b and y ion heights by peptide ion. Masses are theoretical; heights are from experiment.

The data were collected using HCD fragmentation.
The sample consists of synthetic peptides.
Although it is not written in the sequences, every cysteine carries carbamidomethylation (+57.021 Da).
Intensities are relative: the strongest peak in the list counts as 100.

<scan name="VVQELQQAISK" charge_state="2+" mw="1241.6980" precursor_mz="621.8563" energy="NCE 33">
<masses>147.113 199.144 234.145 327.203 337.695 347.229 418.266 456.245 522.788 546.325 569.329 572.322 674.383 787.467 896.484 916.510 1044.568 1143.637</masses>
<heights>31 46 100 29 3 35 42 17 6 38 5 4 48 66 7 73 72 9</heights>
<label>"y1" "b2" "y2" "b3" "y6^2" "y3" "y4" "b4" "y9^2" "y5" "b5" "y10^2" "y6" "y7" "b8" "y8" "y9" "y10"</label>
</scan>

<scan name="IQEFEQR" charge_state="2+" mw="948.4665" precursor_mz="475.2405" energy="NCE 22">
<masses>175.119 242.150 303.178 371.193 418.698 432.220 579.289 708.331 836.390</masses>
<heights>2 47 7 9 19 6 20 100 16</heights>
<label>"y1" "b2" "y2" "b3" "y6^2" "y3" "y4" "y5" "y6"</label>
</scan>

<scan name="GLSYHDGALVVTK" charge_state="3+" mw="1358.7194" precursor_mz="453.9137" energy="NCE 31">
<masses>147.113 171.113 223.652 248.160 258.145 280.194 347.229 446.297 470.267 551.798 556.790 559.381 595.314 687.440 730.315 801.353 802.467 914.437 939.526</masses>
<heights>32 23 2 48 3 1 27 18 100 14 2 7 78 15 1 7 27 3 10</heights>
<label>"y1" "b2" "y4^2" "y2" "b3" "y5^2" "y3" "y4" "y9^2" "y10^2" "b11^2" "y5" "y11^2" "y7" "b7" "b8" "y8" "b9" "y9"</label>
</scan>

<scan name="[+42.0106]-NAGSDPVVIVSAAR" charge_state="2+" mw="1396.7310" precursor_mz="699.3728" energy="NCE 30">
<masses>175.119 228.098 246.156 285.119 317.193 372.151 404.225 456.287 487.178 503.294 513.801 584.231 616.378 621.346 683.299 715.446 782.368 814.515 895.452 911.567 1026.594 1113.626 1170.648 1241.685</masses>
<heights>5 24 3 20 4 6 20 23 7 27 1 5 40 3 5 32 3 8 1 100 22 11 12 1</heights>
<label>"y1" "b2" "y2" "b3" "y3" "b4" "y4" "y9^2" "b5" "y5" "y10^2" "b6" "y6" "y13^2" "b7" "y7" "b8" "y8" "b9" "y9" "y10" "y11" "y12" "y13"</label>
</scan>

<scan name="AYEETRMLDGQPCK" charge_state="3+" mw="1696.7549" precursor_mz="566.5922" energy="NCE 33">
<masses>147.113 235.108 307.143 364.150 404.196 552.768 589.276 603.292 667.813 696.317 704.303 732.334 750.342 813.866 817.387 881.382 948.428</masses>
<heights>14 23 11 2 74 2 18 21 35 2 11 100 3 11 5 2 3</heights>
<label>"y1" "b2" "y2" "b3" "y3" "y9^2" "y5" "y10^2" "y11^2" "b12^2" "y6" "y12^2" "b6" "y13^2" "y7" "b7" "y8"</label>
</scan>

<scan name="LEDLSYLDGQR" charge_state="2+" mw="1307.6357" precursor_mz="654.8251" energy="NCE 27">
<masses>175.119 243.134 358.161 360.199 471.245 475.226 558.277 588.310 721.340 751.373 838.405 951.489 1006.473 1066.516 1195.559</masses>
<heights>11 46 64 34 8 29 8 36 5 49 100 25 3 83 30</heights>
<label>"y1" "b2" "b3" "y3" "b4" "y4" "b5" "y5" "b6" "y6" "y7" "y8" "b9" "y9" "y10"</label>
</scan>

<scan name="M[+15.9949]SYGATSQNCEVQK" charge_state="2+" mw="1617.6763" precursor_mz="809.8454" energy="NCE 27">
<masses>147.113 235.075 275.171 374.240 398.138 455.159 496.727 503.282 526.197 547.251 611.280 627.244 663.313 692.812 714.276 736.328 777.356 842.335 905.415 956.378 992.447 1093.494 1116.408 1164.531 1221.553 1245.451 1344.520 1384.616 1471.648 1472.578</masses>
<heights>16 58 24 18 55 14 2 12 16 4 3 9 15 27 2 4 35 3 23 2 74 93 2 33 100 4 4 31 7 4</heights>
<label>"y1" "b2" "y2" "y3" "b3" "b4" "y8^2" "y4" "b5" "y9^2" "y11^2" "b6" "y5" "y12^2" "b7" "y13^2" "y6" "b8" "y7" "b9" "y8" "y9" "b10" "y10" "y11" "b11" "b12" "y12" "y13" "b13"</label>
</scan>

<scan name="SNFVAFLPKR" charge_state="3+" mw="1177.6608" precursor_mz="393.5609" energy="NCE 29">
<masses>175.119 200.637 202.082 257.179 303.214 330.713 349.151 366.232 400.267 415.766 489.300 513.351 660.419 731.456 830.525</masses>
<heights>22 6 35 13 4 15 4 48 100 13 4 51 48 98 10</heights>
<label>"y1" "y3^2" "b2" "y4^2" "y2" "y5^2" "b3" "y6^2" "y3" "y7^2" "y8^2" "y4" "y5" "y6" "y7"</label>
</scan>

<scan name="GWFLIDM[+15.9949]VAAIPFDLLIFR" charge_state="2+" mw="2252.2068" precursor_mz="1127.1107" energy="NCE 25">
<masses>175.119 244.108 322.187 391.176 435.271 504.261 617.345 661.440 732.372 879.407 978.475 1020.588 1049.512 1120.550 1133.672 1204.709 1233.634 1275.746 1374.814 1521.850 1636.877 1749.961</masses>
<heights>3 1 6 13 4 13 5 5 3 5 10 100 8 17 20 24 15 38 8 5 18 7</heights>
<label>"y1" "b2" "y2" "b3" "y3" "b4" "b5" "y5" "b6" "b7" "b8" "y8" "b9" "b10" "y9" "y10" "b11" "y11" "y12" "y13" "y14" "y15"</label>
</scan>

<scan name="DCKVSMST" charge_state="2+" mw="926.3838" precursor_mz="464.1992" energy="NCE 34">
<masses>104.052 120.066 207.098 276.065 295.634 361.154 404.160 503.228 590.260 652.333 721.301 808.333</masses>
<heights>21 100 42 23 2 1 8 15 17 13 8 1</heights>
<label>"M immonium" "y1" "y2" "b2" "b5^2" "b6^2" "b3" "b4" "b5" "y6" "b6" "b7"</label>
</scan>

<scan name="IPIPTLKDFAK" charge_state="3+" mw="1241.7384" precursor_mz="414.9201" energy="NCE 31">
<masses>147.113 211.144 218.150 365.218 411.740 460.266 480.245 516.808 565.334 608.340 721.424 822.472 919.525</masses>
<heights>7 26 2 7 4 100 7 7 4 6 8 9 55</heights>
<label>"y1" "b2" "y2" "y3" "y7^2" "y8^2" "y4" "y9^2" "y10^2" "y5" "y6" "y7" "y8"</label>
</scan>

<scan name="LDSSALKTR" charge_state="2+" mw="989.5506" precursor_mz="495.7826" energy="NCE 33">
<masses>175.119 229.118 276.167 294.695 316.150 338.211 381.727 404.262 439.241 517.346 588.383 675.415 762.447 877.474</masses>
<heights>33 43 13 6 8 15 60 28 38 36 47 39 100 72</heights>
<label>"y1" "b2" "y2" "y5^2" "b3" "y6^2" "y7^2" "y3" "y8^2" "y4" "y5" "y6" "y7" "y8"</label>
</scan>

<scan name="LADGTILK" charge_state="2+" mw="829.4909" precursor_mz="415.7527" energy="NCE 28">
<masses>147.113 185.128 260.197 300.155 373.281 458.225 474.329 531.350 571.309 646.377 717.414</masses>
<heights>6 30 17 3 6 4 2 23 3 100 97</heights>
<label>"y1" "b2" "y2" "b3" "y3" "b5" "y4" "y5" "b6" "y6" "y7"</label>
</scan>

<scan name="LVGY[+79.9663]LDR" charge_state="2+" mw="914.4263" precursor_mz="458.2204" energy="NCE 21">
<masses>175.119 213.160 270.181 352.144 401.678 403.230 513.211 646.260 703.281 802.349</masses>
<heights>1 27 1 3 9 2 1 2 100 10</heights>
<label>"y1" "b2" "b3" "y5^2" "y6^2" "y3" "b4" "y4" "y5" "y6"</label>
</scan>